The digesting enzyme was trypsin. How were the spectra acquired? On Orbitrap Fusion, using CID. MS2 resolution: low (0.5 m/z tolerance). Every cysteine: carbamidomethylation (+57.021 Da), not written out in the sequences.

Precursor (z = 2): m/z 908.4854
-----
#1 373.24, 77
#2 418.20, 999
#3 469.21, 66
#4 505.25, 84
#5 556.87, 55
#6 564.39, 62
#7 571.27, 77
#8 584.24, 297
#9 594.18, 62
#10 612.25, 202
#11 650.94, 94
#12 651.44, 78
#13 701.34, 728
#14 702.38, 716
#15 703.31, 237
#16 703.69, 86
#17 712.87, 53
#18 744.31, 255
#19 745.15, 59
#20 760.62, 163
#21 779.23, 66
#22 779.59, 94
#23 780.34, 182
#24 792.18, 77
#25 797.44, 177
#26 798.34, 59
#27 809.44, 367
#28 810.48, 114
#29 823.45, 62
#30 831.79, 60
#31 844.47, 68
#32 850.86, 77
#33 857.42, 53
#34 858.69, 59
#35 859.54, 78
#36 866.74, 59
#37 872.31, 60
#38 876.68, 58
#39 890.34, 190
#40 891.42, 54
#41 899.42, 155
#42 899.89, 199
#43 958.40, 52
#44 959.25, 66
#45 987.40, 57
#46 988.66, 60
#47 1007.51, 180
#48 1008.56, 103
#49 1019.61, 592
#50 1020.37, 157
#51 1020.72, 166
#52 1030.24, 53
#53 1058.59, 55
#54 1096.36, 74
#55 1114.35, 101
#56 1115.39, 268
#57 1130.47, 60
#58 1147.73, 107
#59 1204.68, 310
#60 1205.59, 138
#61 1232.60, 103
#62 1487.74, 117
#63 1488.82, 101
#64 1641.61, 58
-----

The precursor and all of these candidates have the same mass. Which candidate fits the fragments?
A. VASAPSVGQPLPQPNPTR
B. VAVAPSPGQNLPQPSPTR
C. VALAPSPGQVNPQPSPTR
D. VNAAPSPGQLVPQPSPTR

VASAPSVGQPLPQPNPTR, option A.

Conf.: 99%
Fragment assignments:
y3	373.24
y5	584.24
y7	809.44
y9	1019.61
y10	1147.73
y11	1204.68
y14	1487.74
y14++	744.31
y16++	823.45
b7	612.25
b9	797.44
b11	1007.51
b13	1232.60
y4-H2O	469.21
y10-NH3	1130.47
b8-H2O	651.44
b9-NH3 or y15++	780.34
p-H2O++	899.42
b9 iso1	798.34
y7 iso1	810.48
b11 iso1	1008.56
y11 iso1	1205.59
y14 iso1	1488.82